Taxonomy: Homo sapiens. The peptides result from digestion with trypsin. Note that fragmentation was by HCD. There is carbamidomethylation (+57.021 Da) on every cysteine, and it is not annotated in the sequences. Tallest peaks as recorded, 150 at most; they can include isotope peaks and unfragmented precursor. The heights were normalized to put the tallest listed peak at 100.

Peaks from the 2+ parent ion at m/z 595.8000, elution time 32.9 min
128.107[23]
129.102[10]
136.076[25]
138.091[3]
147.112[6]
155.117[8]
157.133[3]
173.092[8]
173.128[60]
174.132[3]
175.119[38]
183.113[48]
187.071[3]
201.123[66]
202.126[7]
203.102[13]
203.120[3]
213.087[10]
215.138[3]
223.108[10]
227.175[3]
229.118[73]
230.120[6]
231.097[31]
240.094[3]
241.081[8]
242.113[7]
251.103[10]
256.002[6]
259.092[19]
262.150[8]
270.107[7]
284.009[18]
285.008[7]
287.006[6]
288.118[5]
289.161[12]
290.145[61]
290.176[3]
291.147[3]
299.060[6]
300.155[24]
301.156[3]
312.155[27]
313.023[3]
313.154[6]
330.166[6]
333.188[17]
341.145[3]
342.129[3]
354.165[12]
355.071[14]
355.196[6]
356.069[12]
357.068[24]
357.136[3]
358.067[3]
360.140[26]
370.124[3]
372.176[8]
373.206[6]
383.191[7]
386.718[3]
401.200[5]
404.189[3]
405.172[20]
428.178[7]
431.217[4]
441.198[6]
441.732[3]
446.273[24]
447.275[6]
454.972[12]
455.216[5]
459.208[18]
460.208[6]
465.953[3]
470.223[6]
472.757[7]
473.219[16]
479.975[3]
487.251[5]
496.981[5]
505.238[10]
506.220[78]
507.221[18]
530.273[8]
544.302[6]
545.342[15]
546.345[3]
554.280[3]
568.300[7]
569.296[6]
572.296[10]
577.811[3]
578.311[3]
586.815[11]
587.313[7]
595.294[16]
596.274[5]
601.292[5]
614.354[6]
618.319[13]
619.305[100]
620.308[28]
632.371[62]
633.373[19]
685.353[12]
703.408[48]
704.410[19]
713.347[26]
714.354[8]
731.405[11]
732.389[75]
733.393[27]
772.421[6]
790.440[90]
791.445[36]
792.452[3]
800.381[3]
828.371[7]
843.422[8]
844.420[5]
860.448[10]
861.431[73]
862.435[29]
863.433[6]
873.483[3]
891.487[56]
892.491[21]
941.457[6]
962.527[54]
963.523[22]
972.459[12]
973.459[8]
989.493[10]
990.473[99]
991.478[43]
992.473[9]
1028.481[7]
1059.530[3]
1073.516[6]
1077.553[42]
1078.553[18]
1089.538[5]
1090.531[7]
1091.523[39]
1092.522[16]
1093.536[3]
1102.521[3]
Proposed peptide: VTEELLTDN(+0.98)R
How sure: 99%
Chemical formula: C49H83N13O21; Theoretical neutral mass: 1189.5826 Da; Intensity explained: 49%; Backbone bonds with an ion: 9 of 9; Source protein: Signal recognition particle subunit SRP68 (SRP68, Q9UHB9); Measured neutral mass: 1189.585 Da
Fragment annotation: y1 (175.119), y2 (290.145), y3 (405.172), y4 (506.220), y5 (619.305), y6 (732.389), y7 (861.431), y7++ (431.217), y8 (990.473), y9 (1091.523), b2 (201.123), b3 (330.166), b4 (459.208), b5 (572.296), y5-H2O (601.292), y7-H2O (843.422), y8-H2O (972.459), y9-H2O (1073.516), b2-H2O (183.113), b3-H2O (312.155), b4-H2O (441.198), b5-H2O (554.280), a2 (173.128), internal-TE-CO (203.102), internal-TE-H2O (213.087), internal-LT (215.138), internal-LL (227.175), internal-TE (231.097), internal-EE-H2O (241.081), internal-EE (259.092), internal-TEE-H2O (342.129), internal-EEL-H2O (354.165), internal-TEE (360.140), internal-EEL (372.176), a2 M+1 (174.132), b2 M+1 (202.126), y2 M+1 (291.147), b4 M+1 (460.208), y4 M+1 (507.221), y5 M+1 (620.308), y6 M+1 (733.393), y7-H2O M+1 (844.420), y7 M+1 (862.435), y7 M+2 (863.433), y8-H2O M+1 (973.459), y8 M+1 (991.478), y8 M+2 (992.473), y9 M+1 (1092.522)